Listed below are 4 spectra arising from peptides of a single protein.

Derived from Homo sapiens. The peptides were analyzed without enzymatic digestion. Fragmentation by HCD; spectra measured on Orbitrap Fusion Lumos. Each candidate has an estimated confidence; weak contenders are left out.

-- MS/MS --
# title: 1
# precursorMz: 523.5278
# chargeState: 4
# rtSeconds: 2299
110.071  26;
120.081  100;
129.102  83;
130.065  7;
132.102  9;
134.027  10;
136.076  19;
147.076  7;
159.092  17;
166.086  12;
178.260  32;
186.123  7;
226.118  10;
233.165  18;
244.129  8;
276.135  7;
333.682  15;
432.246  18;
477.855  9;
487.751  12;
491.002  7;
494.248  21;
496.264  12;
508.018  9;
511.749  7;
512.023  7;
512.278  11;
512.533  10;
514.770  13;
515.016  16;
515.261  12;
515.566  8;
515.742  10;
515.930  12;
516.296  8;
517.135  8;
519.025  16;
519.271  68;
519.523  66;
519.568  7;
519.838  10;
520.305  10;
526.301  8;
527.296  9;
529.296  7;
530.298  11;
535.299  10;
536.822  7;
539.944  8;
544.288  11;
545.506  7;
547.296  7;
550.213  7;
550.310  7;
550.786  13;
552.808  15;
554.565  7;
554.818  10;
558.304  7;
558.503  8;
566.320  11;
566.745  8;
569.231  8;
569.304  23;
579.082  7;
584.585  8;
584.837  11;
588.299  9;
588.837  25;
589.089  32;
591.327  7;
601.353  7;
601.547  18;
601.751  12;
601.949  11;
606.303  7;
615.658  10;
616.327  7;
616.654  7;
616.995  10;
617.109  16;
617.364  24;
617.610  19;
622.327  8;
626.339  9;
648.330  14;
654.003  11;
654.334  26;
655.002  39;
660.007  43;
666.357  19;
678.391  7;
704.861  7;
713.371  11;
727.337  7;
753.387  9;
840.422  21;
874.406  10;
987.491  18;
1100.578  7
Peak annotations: y_1 +L (132.102), y_4 +GKD (432.246), y_5 +H (569.304), y_6 +P (666.357), y_6(2+) (333.682), y_7 +S (753.387), y_8 +S (840.422), y_9 +F (987.491), y_9(2+) (494.248), y_10 +L (1100.578), y_10(2+) (550.786), y_17(3+) (655.002), b_2 +KD (244.129), b_8(2+) (496.264), b_9(2+) +L (552.808), b_10(2+) +F (626.339), b_12(2+) +SS (713.371), b_16(3+) (615.658), b_17(3+) +D (654.003), y_11-NH3(2+) (606.303), b_2-H2O (226.118), b_8-NH3(2+) (487.751), b_9-NH3(2+) (544.288), b_12-NH3(2+) (704.861), precursor-H2O(4+) (519.025), precursor-NH3(4+) (519.271), imm H (110.071), imm F (120.081), precursor-NH3(4+) isotope (519.523)
Ranked matches:
1. KDKSKEFQLFSSPHGKDL - 99%

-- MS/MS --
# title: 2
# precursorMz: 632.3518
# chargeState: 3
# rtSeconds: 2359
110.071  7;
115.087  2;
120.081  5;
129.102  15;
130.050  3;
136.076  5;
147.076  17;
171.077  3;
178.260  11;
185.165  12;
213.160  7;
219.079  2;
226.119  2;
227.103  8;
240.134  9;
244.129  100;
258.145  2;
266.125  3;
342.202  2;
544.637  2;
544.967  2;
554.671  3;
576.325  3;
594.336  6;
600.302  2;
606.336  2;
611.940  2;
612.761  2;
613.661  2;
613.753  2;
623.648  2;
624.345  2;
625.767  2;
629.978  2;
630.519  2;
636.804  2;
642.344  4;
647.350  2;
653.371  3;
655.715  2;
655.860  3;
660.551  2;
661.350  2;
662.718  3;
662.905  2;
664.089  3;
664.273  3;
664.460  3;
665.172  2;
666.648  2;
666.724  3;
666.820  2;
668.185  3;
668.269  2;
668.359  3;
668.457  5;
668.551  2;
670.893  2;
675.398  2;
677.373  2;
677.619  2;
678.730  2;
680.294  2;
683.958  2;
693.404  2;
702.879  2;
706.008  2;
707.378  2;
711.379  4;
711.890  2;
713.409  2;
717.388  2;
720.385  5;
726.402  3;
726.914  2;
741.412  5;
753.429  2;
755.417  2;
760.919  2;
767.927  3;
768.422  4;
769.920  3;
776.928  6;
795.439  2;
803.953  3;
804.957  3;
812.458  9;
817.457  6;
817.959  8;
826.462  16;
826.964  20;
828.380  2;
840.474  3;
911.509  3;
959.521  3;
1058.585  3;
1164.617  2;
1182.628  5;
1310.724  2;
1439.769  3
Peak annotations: y_1 +Q (147.076), y_2 +P (244.129), b_2 +LV (213.160), b_3 +E (342.202), b_6 +KGD (642.344), b_7 +V (741.412), b_8 +A (812.458), b_9 +F (959.521), b_10 +V (1058.585), b_13(2+) +KHQ (726.402), b_14(2+) +T (776.928), b_15(2+) +V (826.462), y_1-NH3 (130.050), y_2-H2O (226.119), y_2-NH3 (227.103), b_12-H2O(2+) (653.371), b_14-H2O(2+) (767.927), b_15-H2O(2+) (817.457), a_2 (185.165), int(EK-H2O) (240.134), int(EK) (258.145), int(HQ) (266.125), imm H (110.071), imm F (120.081), b_14-H2O(2+) isotope (768.422), b_15-H2O(2+) isotope (817.959), b_15(2+) isotope (826.964)
Ranked matches:
1. LVEKGDVAFVKHQTVPQ - 99%

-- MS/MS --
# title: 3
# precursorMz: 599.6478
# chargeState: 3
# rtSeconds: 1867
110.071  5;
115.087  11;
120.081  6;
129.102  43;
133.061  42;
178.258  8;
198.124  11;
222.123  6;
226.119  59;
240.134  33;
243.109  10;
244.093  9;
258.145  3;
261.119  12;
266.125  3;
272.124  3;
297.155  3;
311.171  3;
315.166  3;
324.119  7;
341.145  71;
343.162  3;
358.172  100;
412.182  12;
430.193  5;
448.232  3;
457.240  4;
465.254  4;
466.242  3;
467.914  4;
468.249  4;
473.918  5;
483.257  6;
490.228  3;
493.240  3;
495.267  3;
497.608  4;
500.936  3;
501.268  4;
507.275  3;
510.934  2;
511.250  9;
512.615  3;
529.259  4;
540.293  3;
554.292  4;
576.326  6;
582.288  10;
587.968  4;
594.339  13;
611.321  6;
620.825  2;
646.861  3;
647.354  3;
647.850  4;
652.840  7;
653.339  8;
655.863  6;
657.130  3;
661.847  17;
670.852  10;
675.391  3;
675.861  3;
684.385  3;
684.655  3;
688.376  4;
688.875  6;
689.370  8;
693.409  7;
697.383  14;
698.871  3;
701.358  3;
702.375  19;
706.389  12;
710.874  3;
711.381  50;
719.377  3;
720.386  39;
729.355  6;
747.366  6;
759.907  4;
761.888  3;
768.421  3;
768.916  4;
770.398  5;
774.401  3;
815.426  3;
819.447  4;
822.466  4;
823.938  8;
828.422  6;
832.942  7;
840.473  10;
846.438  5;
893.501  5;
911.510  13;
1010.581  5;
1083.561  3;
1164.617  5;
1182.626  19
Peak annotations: y_1 +N (133.061), y_2 +Q (261.119), y_3 +P (358.172), y_4 +V (457.240), y_14(2+) (770.398), b_2 +EK (258.145), b_3 +G (315.166), b_4 +D (430.193), b_5 +V (529.259), b_7 +AF (747.366), b_8 +V (846.438), b_12(2+) (670.852), b_13(2+) +V (720.386), b_14(2+) +P (768.916), b_15(2+) +Q (832.942), y_2-H2O (243.109), y_2-NH3 (244.093), y_3-NH3 (341.145), y_12-NH3(2+) (675.861), y_14-NH3(2+) (761.888), b_2-H2O (240.134), b_3-H2O (297.155), b_4-H2O (412.182), b_5-H2O (511.250), b_6-H2O (582.288), b_7-H2O (729.355), b_8-H2O (828.422), b_11-H2O(2+) (611.321), b_12-H2O(2+) (661.847), b_13-H2O(2+) (711.381), b_14-H2O(2+) (759.907), b_15-H2O(2+) (823.938), a_5 (501.268), a_7 (719.377), int(PQ-CO) (198.124), int(PQ) (226.119), int(HQ) (266.125), int(GDV) (272.124), int(GDVA) (343.162), int(HQTV) (466.242), int(KHQT) (495.267), imm H (110.071), imm F (120.081)
Ranked matches:
1. EKGDVAFVKHQTVPQN - 99%

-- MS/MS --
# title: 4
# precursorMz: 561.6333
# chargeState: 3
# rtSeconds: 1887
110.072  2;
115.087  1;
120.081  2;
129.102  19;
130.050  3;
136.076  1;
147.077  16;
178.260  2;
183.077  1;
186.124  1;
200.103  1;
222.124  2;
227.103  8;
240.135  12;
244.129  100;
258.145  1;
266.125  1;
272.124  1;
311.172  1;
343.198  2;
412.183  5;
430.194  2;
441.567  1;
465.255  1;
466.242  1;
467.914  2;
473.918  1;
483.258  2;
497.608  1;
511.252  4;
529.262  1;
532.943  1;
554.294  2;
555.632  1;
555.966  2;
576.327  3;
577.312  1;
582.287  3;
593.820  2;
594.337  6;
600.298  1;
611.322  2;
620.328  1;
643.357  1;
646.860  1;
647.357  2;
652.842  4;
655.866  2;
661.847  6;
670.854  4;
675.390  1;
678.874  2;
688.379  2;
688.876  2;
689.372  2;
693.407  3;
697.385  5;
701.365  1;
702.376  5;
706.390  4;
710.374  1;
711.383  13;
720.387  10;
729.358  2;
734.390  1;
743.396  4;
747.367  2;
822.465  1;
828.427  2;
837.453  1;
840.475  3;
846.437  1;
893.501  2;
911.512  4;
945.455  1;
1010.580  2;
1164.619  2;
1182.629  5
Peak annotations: y_1 +Q (147.077), y_2 +P (244.129), y_3 +V (343.198), y_7 (837.453), b_2 +EK (258.145), b_4 +GD (430.194), b_5 +V (529.262), b_6 +A (600.298), b_7 +F (747.367), b_8 +V (846.437), b_11(2+) +KHQ (620.328), b_12(2+) +T (670.854), b_13(2+) +V (720.387), y_1-NH3 (130.050), y_2-NH3 (227.103), y_5-H2O (554.294), b_2-H2O (240.135), b_4-H2O (412.183), b_5-H2O (511.252), b_6-H2O (582.287), b_7-H2O (729.358), b_8-H2O (828.427), b_11-H2O(2+) (611.322), b_12-H2O(2+) (661.847), b_13-H2O(2+) (711.383), precursor-H2O(3+) (555.632), int(KG) (186.124), int(HQ) (266.125), int(GDV) (272.124), int(HQTV) (466.242), imm H (110.072), imm F (120.081), precursor-H2O(3+) isotope (555.966)
Ranked matches:
1. EKGDVAFVKHQTVPQ - 99%

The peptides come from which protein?
Serotransferrin (TF, P02787).

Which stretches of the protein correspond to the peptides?
KDKSKEFQLFSSPHGKDL (295-312), LVEKGDVAFVKHQTVPQ (543-559), EKGDVAFVKHQTVPQ (545-559), EKGDVAFVKHQTVPQN (545-560).

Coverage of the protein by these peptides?
In residues: 36 of 698, or 5%.